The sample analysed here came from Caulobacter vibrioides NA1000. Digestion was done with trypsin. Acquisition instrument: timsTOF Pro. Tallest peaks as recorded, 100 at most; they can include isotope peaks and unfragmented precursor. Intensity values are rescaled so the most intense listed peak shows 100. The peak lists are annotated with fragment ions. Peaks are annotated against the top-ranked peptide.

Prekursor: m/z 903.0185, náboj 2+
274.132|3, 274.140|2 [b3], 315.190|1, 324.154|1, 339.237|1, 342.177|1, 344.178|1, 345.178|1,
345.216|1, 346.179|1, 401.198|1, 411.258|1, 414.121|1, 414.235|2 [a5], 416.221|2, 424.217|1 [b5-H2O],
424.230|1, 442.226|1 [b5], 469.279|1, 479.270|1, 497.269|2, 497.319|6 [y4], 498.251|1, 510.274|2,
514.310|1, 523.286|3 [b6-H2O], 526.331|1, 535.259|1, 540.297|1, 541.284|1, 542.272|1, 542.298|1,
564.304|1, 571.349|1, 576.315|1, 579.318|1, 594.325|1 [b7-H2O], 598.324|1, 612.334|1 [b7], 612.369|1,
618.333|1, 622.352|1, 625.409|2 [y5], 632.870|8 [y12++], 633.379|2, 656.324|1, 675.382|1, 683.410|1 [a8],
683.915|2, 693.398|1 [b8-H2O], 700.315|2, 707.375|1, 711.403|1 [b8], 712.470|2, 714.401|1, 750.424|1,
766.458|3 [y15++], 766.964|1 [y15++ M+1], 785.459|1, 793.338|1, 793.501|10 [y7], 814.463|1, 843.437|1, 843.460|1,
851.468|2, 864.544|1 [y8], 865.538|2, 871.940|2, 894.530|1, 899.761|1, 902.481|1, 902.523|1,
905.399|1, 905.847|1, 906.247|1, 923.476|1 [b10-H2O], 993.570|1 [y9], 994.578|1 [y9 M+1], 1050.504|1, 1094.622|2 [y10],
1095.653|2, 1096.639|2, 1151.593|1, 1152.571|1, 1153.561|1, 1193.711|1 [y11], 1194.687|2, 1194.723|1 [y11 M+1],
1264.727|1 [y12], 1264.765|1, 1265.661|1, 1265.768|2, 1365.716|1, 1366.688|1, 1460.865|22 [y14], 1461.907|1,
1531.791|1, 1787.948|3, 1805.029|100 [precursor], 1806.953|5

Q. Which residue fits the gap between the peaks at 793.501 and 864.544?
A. The observed gap, 71.043, agrees with the residue mass of alanine (A), 71.037.

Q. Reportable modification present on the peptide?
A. Negative.

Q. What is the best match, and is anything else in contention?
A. SSVAPVAVTEAPAKPRPK
Probability: 99%

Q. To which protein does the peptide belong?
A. GTP pyrophosphokinase rsh (spoT, A0A0H3C9W6), residues 2 to 19.

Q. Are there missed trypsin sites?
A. Zero missed sites.

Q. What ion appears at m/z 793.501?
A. The signal at m/z 793.501 corresponds to y7, namely the last 7 residues (PAKPRPK), charge 1+.